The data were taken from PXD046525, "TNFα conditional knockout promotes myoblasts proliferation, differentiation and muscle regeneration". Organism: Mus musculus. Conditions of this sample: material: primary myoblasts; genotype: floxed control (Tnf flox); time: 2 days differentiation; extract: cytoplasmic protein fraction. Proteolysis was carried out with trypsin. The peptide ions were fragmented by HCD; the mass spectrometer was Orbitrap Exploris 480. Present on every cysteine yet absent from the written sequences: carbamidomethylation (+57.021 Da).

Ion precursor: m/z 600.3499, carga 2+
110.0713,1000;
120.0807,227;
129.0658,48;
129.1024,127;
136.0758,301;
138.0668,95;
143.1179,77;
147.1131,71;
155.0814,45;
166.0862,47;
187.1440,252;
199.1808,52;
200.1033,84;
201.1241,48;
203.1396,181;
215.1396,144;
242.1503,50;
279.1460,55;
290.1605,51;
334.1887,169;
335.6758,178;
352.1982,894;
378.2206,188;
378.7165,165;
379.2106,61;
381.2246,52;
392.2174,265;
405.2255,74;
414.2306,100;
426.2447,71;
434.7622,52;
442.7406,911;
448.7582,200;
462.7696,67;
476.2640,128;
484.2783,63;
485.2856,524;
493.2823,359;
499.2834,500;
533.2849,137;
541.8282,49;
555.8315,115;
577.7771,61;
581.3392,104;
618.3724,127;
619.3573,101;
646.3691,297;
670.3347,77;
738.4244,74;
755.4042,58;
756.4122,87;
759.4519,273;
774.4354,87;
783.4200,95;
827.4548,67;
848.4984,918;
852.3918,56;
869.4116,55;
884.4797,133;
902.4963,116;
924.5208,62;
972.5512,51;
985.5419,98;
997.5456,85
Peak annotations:
203.14: y2
581.34: y6
848.50: y9
493.28: y10^2+
215.14: b2
352.20: b3
619.36: b6
756.41: b7
378.72: b7^2+
827.45: b8
414.23: b8^2+
884.48: b9
442.74: b9^2+
997.55: b10
499.28: b10^2+
555.83: b11^2+
334.19: b3-H2O
405.23: b8-H2O^2+
187.14: a2
129.07: internal AG
242.15: internal AGI
379.21: internal AVHA
476.26: internal PAVHA
533.28: internal PAVHAG
110.07: Imm-H
Sequence: TLHPAVHAGILA
Confidence in the match: 99%
PTMs: none; Formula: C55H90N16O14; Calculated monoisotopic mass: 1198.6822 Da; Backbone bonds with an ion: 8 of 11; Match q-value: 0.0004; From protein: Bifunctional purine biosynthesis protein ATIC (Atic, Q9CWJ9); Measured neutral mass: 1198.685 Da; Residues the ladder does not order: T1-L2, P4-V6